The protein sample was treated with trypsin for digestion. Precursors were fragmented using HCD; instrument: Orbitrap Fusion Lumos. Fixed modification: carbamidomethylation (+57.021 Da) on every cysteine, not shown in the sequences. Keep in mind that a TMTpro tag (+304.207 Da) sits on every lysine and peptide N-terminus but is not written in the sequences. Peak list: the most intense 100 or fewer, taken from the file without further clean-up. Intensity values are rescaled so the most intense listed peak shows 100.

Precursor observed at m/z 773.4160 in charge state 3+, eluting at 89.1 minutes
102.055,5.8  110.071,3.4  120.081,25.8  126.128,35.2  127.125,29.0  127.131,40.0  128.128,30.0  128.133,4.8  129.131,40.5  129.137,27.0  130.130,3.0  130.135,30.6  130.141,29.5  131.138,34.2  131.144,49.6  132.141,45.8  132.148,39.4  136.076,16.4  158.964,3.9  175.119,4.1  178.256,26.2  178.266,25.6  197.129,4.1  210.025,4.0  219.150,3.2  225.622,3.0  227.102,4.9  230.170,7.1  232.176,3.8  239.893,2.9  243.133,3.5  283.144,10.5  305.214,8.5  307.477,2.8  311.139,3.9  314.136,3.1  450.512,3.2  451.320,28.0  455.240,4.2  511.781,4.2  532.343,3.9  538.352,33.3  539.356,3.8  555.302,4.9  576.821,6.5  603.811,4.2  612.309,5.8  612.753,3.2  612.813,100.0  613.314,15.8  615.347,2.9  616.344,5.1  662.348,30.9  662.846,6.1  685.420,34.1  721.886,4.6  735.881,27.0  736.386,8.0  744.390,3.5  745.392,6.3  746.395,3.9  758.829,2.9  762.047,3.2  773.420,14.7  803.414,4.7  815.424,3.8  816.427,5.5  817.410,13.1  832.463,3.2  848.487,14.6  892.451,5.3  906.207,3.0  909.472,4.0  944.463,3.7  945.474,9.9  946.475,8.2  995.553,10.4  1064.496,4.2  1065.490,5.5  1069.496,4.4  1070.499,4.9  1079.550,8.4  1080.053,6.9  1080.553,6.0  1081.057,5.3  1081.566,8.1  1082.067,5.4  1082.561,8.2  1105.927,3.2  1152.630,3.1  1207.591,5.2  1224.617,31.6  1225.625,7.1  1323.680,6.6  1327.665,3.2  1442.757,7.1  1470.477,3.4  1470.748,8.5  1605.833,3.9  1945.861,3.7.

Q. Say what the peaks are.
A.
| m/z | ion |
|---|---|
| 451.320 | y1 +K |
| 538.352 | y2 +S |
| 685.420 | y3 +F |
| 848.487 | y4 +Y |
| 995.553 | y5 +F |
| 909.472 | b5 |
| 455.240 | b5++ |
| 511.781 | b6++ +L |
| 555.302 | b7++ +S |
| 1224.617 | b8 +D |
| 612.813 | b8++ |
| 1323.680 | b9 +V |
| 662.348 | b9++ |
| 1470.748 | b10 +F |
| 735.881 | b10++ |
| 817.410 | b11++ +Y |
| 615.347 | b3-H2O |
| 892.451 | b5-NH3 |
| 1207.591 | b8-NH3 |
| 603.811 | b8-H2O++ |
| 1442.757 | a10 |
| 773.420 | precursor+++ |
| 243.133 | int EL |
| 283.144 | int FY-CO |
| 311.139 | int FY |
| 102.055 | Imm-E |
| 120.081 | Imm-F |
| 136.076 | Imm-Y |
| 305.214 | tag ion |
| 126.128 | tag reporter |
| 127.125 | tag reporter |
| 127.131 | tag reporter |
| 128.128 | tag reporter |
| 128.133 | tag reporter |
| 129.131 | tag reporter |
| 129.137 | tag reporter |
| 130.130 | tag reporter |
| 130.135 | tag reporter |
| 130.141 | tag reporter |
| 131.138 | tag reporter |
| 131.144 | tag reporter |
| 132.141 | tag reporter |
| 132.148 | tag reporter |
| 539.356 | y2 isotope |
| 613.314 | b8++ isotope |
| 662.846 | b9++ isotope |
| 736.386 | b10++ isotope |
| 1225.625 | b8 isotope |

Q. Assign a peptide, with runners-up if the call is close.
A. GRDFELSDVFYFSK [0.99]

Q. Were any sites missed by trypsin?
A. n = 1; after R2.

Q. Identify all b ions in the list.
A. b5, b6, b7, b8, b9, b10 and b11.

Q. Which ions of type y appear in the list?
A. y1, y2, y3, y4 and y5.